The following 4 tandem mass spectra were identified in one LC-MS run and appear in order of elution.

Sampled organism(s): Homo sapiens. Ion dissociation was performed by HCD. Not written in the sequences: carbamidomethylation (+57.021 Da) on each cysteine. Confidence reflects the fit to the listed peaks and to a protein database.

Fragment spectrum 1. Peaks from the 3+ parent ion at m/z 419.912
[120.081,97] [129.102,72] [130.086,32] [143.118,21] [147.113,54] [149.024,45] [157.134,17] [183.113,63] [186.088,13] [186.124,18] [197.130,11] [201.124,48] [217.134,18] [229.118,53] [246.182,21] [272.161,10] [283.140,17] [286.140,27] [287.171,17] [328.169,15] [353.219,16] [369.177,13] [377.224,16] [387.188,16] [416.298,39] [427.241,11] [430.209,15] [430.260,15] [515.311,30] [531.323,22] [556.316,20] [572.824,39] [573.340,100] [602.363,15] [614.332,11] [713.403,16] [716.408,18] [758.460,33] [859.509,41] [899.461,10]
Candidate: LN(deam)GLTGKPVMVK
Confidence: 99%
Formula: C56H100N14O16S
Calculated mass: 1256.7162 Da
Backbone bonds with an ion: 9 of 11
Precursor neutral mass: 1256.714 Da
Residues the ladder does not order: G6-K7, P8-V9
Assignments:
[120.081,97][none] [129.102,72][y1-H2O] [130.086,32][y1-NH3] [143.118,21][none] [147.113,54][y1] [149.024,45][none] [157.134,17][none] [183.113,63][none] [186.088,13][none] [186.124,18][int. GK] [197.130,11][int. PV] [201.124,48][a2] [217.134,18][none] [229.118,53][b2] [246.182,21][y2] [272.161,10][int. GLT] [283.140,17][none] [286.140,27][b3] [287.171,17][int. TGK] [328.169,15][int. PVM] [353.219,16][none] [369.177,13][none] [377.224,16][y3] [387.188,16][int. N(deam)GLT] [416.298,39][none] [427.241,11][int. PVMV] [430.209,15][none] [430.260,15][y8^2] [515.311,30][y10^2] [531.323,22][none] [556.316,20][b11^2] [572.824,39][y11^2] [573.340,100][y5] [602.363,15][none] [614.332,11][none] [713.403,16][none] [716.408,18][none] [758.460,33][y7] [859.509,41][y8] [899.461,10][none]

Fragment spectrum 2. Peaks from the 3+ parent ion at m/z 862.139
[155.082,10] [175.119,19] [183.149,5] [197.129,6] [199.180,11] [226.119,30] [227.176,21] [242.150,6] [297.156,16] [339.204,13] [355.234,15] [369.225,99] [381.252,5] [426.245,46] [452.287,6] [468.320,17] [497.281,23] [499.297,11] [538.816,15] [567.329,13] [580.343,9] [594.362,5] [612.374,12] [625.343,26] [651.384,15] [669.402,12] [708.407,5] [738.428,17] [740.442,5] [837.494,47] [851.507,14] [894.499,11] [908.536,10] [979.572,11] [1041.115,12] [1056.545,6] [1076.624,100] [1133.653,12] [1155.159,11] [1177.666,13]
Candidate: LLLGAGSGPGAGQQQATPGALLQAGPPR at M+1
Confidence: 90%
Formula: C112H187N35O35
Calculated mass: 2582.3929 Da
Backbone bonds with an ion: 14 of 27
Precursor neutral mass: 2583.395 Da (M+1 peak)
Residues the ladder does not order: L3-A5, G6-S7, G8-A11, G12-A16, G19-A20
Assignments:
[155.082,10][int. GP] [175.119,19][y1] [183.149,5][none] [197.129,6][none] [199.180,11][a2] [226.119,30][int. PGA] [227.176,21][b2] [242.150,6][int. LQ] [297.156,16][none] [339.204,13][int. PGAL] [355.234,15][int. LLQ] [369.225,99][y3] [381.252,5][none] [426.245,46][y4] [452.287,6][int. PGALL] [468.320,17][b5] [497.281,23][y5] [499.297,11][none] [538.816,15][y11^2] [567.329,13][none] [580.343,9][int. PGALLQ] [594.362,5][b7-H2O] [612.374,12][b7] [625.343,26][y6] [651.384,15][b8-H2O] [669.402,12][none] [708.407,5][none] [738.428,17][y7] [740.442,5][none] [837.494,47][none] [851.507,14][y8] [894.499,11][b11] [908.536,10][none] [979.572,11][y10] [1041.115,12][none] [1056.545,6][none] [1076.624,100][y11] [1133.653,12][none] [1155.159,11][none] [1177.666,13][y12]

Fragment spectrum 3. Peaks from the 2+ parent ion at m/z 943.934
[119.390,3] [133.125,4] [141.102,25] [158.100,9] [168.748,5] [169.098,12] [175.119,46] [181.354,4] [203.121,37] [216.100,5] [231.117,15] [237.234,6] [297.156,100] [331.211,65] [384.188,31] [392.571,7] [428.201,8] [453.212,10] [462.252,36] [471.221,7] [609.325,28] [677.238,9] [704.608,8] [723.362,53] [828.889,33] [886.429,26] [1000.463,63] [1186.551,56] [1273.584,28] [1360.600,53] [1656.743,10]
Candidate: MVPAQSSWNYNFMGVR
Confidence: 99%
Formula: C84H123N23O23S2
Calculated mass: 1885.8604 Da
Backbone bonds with an ion: 11 of 15
Precursor neutral mass: 1885.853 Da
Residues the ladder does not order: M1-V2, P3-Q5, G14-V15
Assignments:
[119.390,3][none] [133.125,4][none] [141.102,25][int. PA-CO] [158.100,9][none] [168.748,5][none] [169.098,12][int. PA] [175.119,46][y1] [181.354,4][none] [203.121,37][a2] [216.100,5][int. QS] [231.117,15][b2] [237.234,6][none] [297.156,100][int. PAQ] [331.211,65][y3] [384.188,31][int. PAQS] [392.571,7][none] [428.201,8][none] [453.212,10][none] [462.252,36][y4] [471.221,7][int. PAQSS] [609.325,28][y5] [677.238,9][none] [704.608,8][none] [723.362,53][y6] [828.889,33][y14^2] [886.429,26][y7] [1000.463,63][y8] [1186.551,56][y9] [1273.584,28][y10] [1360.600,53][y11] [1656.743,10][y14]

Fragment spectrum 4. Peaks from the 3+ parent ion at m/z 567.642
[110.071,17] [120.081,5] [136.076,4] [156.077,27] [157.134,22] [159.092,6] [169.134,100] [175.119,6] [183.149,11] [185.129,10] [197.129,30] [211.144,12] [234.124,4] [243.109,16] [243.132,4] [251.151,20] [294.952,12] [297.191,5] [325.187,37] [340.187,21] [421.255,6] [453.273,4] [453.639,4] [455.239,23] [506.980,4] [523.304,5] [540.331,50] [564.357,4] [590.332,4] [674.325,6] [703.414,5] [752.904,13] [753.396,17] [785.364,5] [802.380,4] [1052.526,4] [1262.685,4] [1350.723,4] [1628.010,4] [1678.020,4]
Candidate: PVPLELHIQGFNISH
Confidence: 90%
Formula: C79H121N21O21
Calculated mass: 1699.9046 Da
Backbone bonds with an ion: 6 of 14
Precursor neutral mass: 1699.904 Da
Residues the ladder does not order: P1-V2, P3-L6, H7-I8, G10-I13
Assignments:
[110.071,17][immonium H] [120.081,5][immonium F] [136.076,4][none] [156.077,27][y1] [157.134,22][none] [159.092,6][none] [169.134,100][a2] [175.119,6][none] [183.149,11][int. PL-CO] [185.129,10][none] [197.129,30][b2] [211.144,12][int. PL] [234.124,4][none] [243.109,16][y2] [243.132,4][int. LE] [251.151,20][int. LH] [294.952,12][none] [297.191,5][none] [325.187,37][none] [340.187,21][int. PLE] [421.255,6][none] [453.273,4][int. PLEL] [453.639,4][none] [455.239,23][none] [506.980,4][none] [523.304,5][none] [540.331,50][none] [564.357,4][none] [590.332,4][int. PLELH] [674.325,6][y6] [703.414,5][int. PLELHI] [752.904,13][y13^2] [753.396,17][none] [785.364,5][y7-NH3] [802.380,4][y7] [1052.526,4][y9] [1262.685,4][none] [1350.723,4][none] [1628.010,4][none] [1678.020,4][none]